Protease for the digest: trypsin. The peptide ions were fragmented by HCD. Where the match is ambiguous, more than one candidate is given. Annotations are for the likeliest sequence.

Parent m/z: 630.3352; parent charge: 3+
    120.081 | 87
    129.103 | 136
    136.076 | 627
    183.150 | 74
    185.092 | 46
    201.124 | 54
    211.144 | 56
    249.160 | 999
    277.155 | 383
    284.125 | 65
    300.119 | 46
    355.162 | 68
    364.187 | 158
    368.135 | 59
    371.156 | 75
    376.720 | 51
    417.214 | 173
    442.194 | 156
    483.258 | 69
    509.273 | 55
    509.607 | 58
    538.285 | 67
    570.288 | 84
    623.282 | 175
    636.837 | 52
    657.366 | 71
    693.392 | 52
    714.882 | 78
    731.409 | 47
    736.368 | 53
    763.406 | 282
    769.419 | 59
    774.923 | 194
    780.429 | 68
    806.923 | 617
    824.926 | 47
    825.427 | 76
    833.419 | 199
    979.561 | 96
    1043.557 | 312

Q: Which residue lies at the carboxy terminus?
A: Arginine, written R.

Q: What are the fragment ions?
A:
- 249.160: a2
- 136.076: immonium Y
- 806.923: y15^2+
- 277.155: b2
- 1043.557: y9
- 763.406: y14^2+
- 833.419: y7
- 774.923: y15-CH4SO^2+
- 623.282: y5
- 417.214: y7^2+
- 364.187: b3
- 979.561: y9-CH4SO
- 714.882: y13^2+
- 371.156: internal SPDA
- 183.150: internal PI-CO
- 657.366: y12^2+
- 483.258: internal PDAAK
- 355.162: internal PDAA
- 538.285: y15^3+
- 284.125: internal PDA
- 769.419: y7-CH4SO
- 509.607: y14^3+ M+1
- 211.144: internal PI
- 509.273: y14^3+
- 201.124: internal IS
- 736.368: y6
- 731.409: y14-CH4SO^2+
- 185.092: internal SP
- 300.119: internal SPD

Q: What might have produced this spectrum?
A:
  YISPDAAKPIPITEAM(+15.99)R, probability 99%